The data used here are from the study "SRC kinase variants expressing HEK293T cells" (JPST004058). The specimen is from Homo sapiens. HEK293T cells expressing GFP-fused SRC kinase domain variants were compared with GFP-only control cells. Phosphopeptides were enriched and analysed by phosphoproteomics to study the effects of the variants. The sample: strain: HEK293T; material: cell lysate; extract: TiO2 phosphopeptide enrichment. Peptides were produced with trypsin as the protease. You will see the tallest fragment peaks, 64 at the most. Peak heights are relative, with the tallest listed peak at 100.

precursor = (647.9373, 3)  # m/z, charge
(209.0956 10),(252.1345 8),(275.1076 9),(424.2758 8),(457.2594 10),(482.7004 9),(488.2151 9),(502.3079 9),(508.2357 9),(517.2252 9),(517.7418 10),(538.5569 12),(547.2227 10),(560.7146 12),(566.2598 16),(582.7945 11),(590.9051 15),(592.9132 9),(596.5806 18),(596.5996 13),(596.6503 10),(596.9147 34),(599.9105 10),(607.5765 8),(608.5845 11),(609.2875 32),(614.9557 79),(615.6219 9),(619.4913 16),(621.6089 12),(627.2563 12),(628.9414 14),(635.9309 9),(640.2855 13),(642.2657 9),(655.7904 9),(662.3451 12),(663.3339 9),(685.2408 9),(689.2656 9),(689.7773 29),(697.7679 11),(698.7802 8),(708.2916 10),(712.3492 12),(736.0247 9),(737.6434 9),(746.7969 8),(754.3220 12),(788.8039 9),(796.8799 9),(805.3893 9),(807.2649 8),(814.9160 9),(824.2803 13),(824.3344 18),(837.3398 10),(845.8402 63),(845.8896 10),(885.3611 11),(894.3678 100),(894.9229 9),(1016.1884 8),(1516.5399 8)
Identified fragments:
* 824.3344 = y6
* 689.2656 = y10++
* 746.7969 = y11++ +D
* 845.8402 = y13++ +PT
* 894.3678 = y14++ +P
* 596.5806 = y14+++
* 252.1345 = b3 +GPP
* 788.8039 = y12-NH3++
* 885.3611 = y14-H2O++
* 642.2657 = prec-NH3+++
* 596.9147 = y14+++ isotope
Ranking:
#1 GPPPTDPY[Phospho]GRPPPY[Phospho]DR (90%)
Modified residues: phosphorylation on Y8 and phosphorylation on Y14 | Error: +2.1 ppm | Intensity explained: 30% | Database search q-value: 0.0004 | Protein: Cleavage and polyadenylation specificity factor subunit 6 (CPSF6, Q16630) | Position in protein: 377-392 | Neutral mass: 1940.790 Da | Residues whose order the peaks leave open: G1-P2, P4-T5, P7-R10, P11-R16